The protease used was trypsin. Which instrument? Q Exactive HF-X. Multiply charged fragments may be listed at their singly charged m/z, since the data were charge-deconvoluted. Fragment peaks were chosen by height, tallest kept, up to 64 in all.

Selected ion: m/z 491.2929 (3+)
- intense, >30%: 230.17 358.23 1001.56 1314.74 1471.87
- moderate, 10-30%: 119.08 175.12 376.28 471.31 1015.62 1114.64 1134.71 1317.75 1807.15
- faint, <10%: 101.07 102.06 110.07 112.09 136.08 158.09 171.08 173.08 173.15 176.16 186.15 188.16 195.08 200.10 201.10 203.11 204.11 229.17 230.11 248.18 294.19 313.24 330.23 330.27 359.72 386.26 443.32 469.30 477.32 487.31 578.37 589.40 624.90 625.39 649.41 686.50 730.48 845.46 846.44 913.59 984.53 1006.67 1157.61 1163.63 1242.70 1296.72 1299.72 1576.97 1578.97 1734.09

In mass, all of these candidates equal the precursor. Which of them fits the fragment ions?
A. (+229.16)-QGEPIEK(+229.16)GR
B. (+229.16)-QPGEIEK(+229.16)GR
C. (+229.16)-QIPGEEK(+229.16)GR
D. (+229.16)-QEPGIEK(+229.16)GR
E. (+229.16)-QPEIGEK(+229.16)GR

Candidate C.

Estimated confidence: 0.99
Peak labels:
immonium Q 101.07
immonium E 102.06
immonium R-NH3 112.09
y1-NH3 158.09
y1 175.12
cleaved tag 230.17
a1 330.23
b1 358.23
y4^2+ 359.72
a2 443.32
b2 471.31
y3 589.40
b4 625.39
y7-NH3 984.53
y7 1001.56
y8 1114.64
prec 1471.87